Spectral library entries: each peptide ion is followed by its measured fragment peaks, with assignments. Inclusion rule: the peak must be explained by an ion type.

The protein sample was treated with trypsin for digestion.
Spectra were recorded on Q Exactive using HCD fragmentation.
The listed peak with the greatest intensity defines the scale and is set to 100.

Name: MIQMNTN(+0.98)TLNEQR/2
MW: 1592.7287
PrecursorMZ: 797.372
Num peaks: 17
175.119 32 y1
217.137 100 a2
242.150 18 int(IQ)
244.093 11 int(NE)
245.132 34 b2
303.177 28 y2
373.191 48 b3
432.224 10 y3
546.267 13 y4
659.348 22 y5
666.301 9 y11-H2O²⁺
760.395 67 y6
875.426 39 y7
976.477 36 y8
1090.503 35 y9
1221.564 37 y10
1332.606 9 y11-NH3
P(correct): 0.99